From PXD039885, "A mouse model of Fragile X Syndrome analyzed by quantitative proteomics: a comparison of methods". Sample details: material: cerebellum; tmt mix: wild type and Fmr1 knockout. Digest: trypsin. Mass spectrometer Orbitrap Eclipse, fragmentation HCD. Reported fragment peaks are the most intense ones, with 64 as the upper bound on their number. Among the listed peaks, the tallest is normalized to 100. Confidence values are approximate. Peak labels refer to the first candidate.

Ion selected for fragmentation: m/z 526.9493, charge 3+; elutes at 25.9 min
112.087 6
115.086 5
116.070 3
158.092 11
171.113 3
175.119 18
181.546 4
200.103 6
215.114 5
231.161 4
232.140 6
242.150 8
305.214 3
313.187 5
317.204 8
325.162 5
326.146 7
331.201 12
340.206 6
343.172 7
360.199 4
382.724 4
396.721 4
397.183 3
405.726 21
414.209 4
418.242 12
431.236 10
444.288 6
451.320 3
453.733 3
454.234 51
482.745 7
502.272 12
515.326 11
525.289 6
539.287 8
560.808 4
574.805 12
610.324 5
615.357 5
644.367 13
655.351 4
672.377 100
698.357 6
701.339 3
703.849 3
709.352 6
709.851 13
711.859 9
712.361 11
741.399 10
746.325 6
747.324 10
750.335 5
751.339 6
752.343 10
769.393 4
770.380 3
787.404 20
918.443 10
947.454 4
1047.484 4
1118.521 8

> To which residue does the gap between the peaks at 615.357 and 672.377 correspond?
It works out to 57.020, which fits glycine (G) (residue mass 57.021).

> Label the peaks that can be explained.
y1+	175.119
y2+	232.140
y3+	360.199
y4+	431.236
y5+	502.272
y6+	615.357
y7+	672.377
y8+	787.404
y9+	918.443
y10+	1047.484
y11+	1118.521
b1++	231.161
b3++	331.201
b4++	396.721
b5++	454.234
b6++	482.745
b7++	539.287
b8++	574.805
b9++	610.324
y1-NH3+	158.092
y2-NH3+	215.114
y3-NH3+	343.172
y4-NH3+	414.209
y7-NH3+	655.351
y8-NH3+	770.380
b2-NH3+	515.326
b3-NH3+	644.367
b6-NH3+	947.454
int(GL)	171.113
int(AQ)	200.103
int(GLA)	242.150
int(GLAA)	313.187
R-NH3 immonium	112.087
intact tag	305.214

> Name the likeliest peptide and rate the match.
1) (tmtpro)-RAEMN(deam)GLAAQGR (0.99)

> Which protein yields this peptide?
Fructose-bisphosphate aldolase C (Aldoc, P05063), residues 331 to 342.

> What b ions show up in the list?
b1, b3, b4, b5, b6, b7, b8 and b9.

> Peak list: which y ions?
y1, y2, y3, y4, y5, y6, y7, y8, y9, y10 and y11.